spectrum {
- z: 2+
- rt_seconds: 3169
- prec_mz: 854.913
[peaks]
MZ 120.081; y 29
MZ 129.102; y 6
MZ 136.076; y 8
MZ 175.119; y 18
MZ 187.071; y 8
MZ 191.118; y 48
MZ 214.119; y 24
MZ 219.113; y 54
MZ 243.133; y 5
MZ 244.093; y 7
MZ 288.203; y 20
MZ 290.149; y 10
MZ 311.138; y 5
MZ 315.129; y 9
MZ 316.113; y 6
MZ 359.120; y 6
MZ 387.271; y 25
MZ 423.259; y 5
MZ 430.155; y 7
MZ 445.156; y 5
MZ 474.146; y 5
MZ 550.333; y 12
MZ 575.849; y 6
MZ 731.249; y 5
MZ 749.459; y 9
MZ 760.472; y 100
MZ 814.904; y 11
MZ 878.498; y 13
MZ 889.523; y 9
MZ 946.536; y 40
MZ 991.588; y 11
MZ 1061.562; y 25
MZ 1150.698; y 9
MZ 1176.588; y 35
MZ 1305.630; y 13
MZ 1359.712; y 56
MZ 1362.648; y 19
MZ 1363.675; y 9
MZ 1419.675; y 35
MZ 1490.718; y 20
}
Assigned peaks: {"175.119": "y1 +R", "288.203": "y2 +I", "387.271": "y3 +V", "550.333": "y4 +Y", "760.472": "y6 +PL", "946.536": "y8 +GE", "1061.562": "y9 +N(+0.98)", "1176.588": "y10 +D", "1305.630": "y11 +E", "1362.648": "y12 +G", "1419.675": "y13 +G", "1490.718": "y14 +A", "219.113": "b2 +AF", "290.149": "b3 +A", "191.118": "a2", "187.071": "internal GE", "244.093": "internal GGE", "315.129": "internal AGGE", "359.120": "internal GGED", "120.081": "Imm-F", "136.076": "Imm-Y"}
Proposed peptide: AFAGGEDN(+0.98)GEPLYVIR - very strong
Modified residues: deamidation on N8; Cleavages seen: 12 of 15; Organism: Psylliodes chrysocephalus; Precursor neutral mass: 1707.811 Da; Stretches of unproven order: A1-F2, G9-E10, P11-L12

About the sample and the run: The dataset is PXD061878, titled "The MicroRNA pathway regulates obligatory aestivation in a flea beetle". Sample origin: Psylliodes chrysocephalus. The enzyme used for digestion was trypsin. Note that the data were acquired on Q Exactive with HCD fragmentation.